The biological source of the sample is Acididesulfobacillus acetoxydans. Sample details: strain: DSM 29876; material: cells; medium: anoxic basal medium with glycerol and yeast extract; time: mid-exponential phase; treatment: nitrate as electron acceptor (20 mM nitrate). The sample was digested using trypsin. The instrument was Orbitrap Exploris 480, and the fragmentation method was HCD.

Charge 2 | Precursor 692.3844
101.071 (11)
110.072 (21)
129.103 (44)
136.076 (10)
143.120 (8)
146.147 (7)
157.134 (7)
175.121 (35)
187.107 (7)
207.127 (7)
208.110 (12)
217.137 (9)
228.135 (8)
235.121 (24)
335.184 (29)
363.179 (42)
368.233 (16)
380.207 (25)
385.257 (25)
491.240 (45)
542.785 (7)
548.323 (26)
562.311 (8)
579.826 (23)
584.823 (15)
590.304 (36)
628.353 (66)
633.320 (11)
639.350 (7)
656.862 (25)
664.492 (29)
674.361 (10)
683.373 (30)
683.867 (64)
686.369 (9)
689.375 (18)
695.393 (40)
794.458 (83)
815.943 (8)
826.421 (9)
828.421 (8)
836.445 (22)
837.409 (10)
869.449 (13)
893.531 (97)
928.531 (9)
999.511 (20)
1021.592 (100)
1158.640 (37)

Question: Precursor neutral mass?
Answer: 1382.754 Da, i.e. (m/z − 1.00728) × 2.

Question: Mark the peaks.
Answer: 175.121 y1 +R | 385.257 y3 +PL | 548.323 y4 +Y | 695.393 y5 +F | 794.458 y6 +V | 893.531 y7 +V | 1021.592 y8 +Q | 1158.640 y9 +H | 579.826 y9^2 | 628.353 y10^2 +P | 656.862 y11^2 +G | 363.179 b4 | 491.240 b5 +Q | 590.304 b6 +V | 689.375 b7 +V | 836.445 b8 +F | 999.511 b9 +Y | 368.233 y3-17 | 208.110 b3-18 | 101.071 a2 | 335.184 a4 | 562.311 a6 | 683.373 precursor-18^2 | 683.867 precursor-17^2 | 207.127 internal PH-28 | 228.135 internal QV | 235.121 internal PH | 110.072 H immonium | 136.076 Y immonium

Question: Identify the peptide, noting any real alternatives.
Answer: AGPHQVVFYPLR
Certainty: confident

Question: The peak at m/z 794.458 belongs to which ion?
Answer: Ion: y6. m/z: 794.458. Corresponds to the last 6 residues (VFYPLR), charge 1+.

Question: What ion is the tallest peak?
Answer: The peak at m/z 1021.592 belongs to y8, i.e. the last 8 residues (QVVFYPLR), charge 1+.

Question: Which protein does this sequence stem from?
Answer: Stage 0 sporulation protein A homolog (DEACI_2534, A0A8S0WPE4), residues 94 to 105.

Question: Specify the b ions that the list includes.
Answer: b4, b5, b6, b7, b8 and b9.